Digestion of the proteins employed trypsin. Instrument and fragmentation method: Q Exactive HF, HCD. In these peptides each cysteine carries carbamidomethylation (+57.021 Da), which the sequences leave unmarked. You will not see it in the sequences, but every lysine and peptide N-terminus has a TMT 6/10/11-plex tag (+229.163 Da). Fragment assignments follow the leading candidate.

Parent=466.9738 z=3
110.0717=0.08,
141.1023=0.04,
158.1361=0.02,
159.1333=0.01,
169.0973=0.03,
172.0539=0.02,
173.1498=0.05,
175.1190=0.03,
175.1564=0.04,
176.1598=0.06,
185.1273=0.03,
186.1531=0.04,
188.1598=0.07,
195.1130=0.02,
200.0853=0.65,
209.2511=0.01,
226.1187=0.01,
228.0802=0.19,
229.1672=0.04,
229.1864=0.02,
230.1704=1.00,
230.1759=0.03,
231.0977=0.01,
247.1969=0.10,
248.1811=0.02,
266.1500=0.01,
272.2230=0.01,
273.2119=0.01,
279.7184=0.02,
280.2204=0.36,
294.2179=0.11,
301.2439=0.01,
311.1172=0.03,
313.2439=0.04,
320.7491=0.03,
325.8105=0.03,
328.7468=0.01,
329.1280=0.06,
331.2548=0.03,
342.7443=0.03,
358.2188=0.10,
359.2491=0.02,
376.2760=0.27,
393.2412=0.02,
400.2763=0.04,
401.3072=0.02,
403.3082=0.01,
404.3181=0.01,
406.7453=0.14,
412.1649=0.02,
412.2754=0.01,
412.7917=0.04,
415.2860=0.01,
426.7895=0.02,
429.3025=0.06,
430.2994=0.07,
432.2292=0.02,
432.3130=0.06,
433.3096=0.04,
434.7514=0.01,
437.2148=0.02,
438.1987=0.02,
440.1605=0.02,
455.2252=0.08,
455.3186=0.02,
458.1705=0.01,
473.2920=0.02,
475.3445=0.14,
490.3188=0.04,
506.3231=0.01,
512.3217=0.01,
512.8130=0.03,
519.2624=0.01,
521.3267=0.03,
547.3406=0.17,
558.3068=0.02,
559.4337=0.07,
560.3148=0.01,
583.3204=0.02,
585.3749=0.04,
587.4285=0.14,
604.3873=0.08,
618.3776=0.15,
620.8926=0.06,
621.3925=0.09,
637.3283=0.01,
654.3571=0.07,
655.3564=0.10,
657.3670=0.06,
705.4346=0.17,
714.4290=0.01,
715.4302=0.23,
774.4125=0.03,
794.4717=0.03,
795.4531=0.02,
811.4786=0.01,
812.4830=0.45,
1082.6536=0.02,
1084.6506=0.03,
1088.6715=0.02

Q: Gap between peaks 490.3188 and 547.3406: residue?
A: Subtraction gives 57.0218, which matches the residue mass of glycine (G) (57.0215).

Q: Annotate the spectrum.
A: 376.2760 is y1 +K, 490.3188 is y2 +N, 547.3406 is y3 +G, 618.3776 is y4 +A, 715.4302 is y5 +P, 358.2188 is y5++, 812.4830 is y6 +P, 406.7453 is y6++, 587.4285 is b1 +K, 294.2179 is b1++, 342.7443 is b2++ +P, 426.7895 is b4++ +PA, 512.3217 is b6++ +GN, 359.2491 is y1-NH3, 473.2920 is y2-NH3, 795.4531 is y6-NH3, 559.4337 is a1, 226.1187 is int. PAG, 266.1500 is int. PPA, 437.2148 is int. PPAGN, 230.1704 is whole tag

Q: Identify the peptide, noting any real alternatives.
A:
* KPPAGNK: 99%

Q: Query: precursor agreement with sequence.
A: Calc. m/z 466.9727, error +2.3 ppm.

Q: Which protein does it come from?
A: Nucleoporin p58/p45 (NUP58, Q9BVL2), residues 589 to 595.